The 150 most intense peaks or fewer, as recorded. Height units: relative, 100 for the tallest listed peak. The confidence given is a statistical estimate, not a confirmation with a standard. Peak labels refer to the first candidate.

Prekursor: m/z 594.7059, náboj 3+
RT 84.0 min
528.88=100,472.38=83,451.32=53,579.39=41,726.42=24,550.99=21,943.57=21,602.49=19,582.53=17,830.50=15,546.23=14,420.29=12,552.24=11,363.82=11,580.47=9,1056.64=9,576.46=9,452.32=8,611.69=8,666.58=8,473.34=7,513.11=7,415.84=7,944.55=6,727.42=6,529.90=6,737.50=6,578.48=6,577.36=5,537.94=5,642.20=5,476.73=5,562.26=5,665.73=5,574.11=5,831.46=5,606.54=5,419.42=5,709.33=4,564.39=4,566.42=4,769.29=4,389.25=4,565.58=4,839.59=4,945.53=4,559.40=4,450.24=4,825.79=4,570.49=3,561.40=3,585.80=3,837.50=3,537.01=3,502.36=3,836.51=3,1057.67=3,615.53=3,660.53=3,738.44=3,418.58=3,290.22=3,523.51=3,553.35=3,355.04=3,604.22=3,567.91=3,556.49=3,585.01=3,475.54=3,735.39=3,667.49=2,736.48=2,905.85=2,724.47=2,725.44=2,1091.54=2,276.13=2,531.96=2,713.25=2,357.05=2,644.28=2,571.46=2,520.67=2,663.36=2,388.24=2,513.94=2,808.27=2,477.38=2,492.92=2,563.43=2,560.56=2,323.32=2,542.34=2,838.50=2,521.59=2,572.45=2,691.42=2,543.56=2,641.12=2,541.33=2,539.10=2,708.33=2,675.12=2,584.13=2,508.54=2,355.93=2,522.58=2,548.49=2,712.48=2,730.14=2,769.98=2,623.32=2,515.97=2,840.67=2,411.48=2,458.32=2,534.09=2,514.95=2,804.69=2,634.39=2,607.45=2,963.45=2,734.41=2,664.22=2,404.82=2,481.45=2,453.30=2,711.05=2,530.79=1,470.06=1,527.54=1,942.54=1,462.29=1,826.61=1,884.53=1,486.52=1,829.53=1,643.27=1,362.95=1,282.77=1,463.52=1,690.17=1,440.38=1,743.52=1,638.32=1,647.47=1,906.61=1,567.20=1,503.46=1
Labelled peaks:
mz,ion
363.82,y3(2+)
420.29,y4(2+)
451.32,y1
452.32,y1 13C
472.38,b6(2+)
528.88,b7(2+)
561.40,y2-H2O
579.39,y2
580.47,y2 13C
602.49,b8(2+)
726.42,y3
727.42,y3 13C
830.50,b5
831.46,b5 13C
839.59,y4
840.67,y4 13C
943.57,b6
944.55,b6 13C
1056.64,b7
1057.67,b7 13C
Best match: (+304.21)-TIDPVILFQK(+304.21) (almost certain, 99%)
Calculated mass: 1781.0948 Da
Error: +0.6 ppm
Share of listed intensity explained: 52%
Backbone bonds with an ion: 5 of 9
From protein: Microtubule-associated protein 1B (MAP1B, P46821)
Termini: one end was not made by the enzyme

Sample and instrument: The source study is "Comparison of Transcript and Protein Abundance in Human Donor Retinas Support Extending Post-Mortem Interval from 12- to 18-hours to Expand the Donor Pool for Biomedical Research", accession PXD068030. Sample source (organism): Homo sapiens. Sample conditions: material: retina (macular punch inferior to fovea); mixed in multiplex: post-mortem interval 12 h and 18 h, 7 donors; fraction: high pH fraction 32% acetonitrile. Proteolysis: trypsin. Instrument: Orbitrap Eclipse; fragmentation: CID. MS2 resolution: low (0.5 m/z tolerance).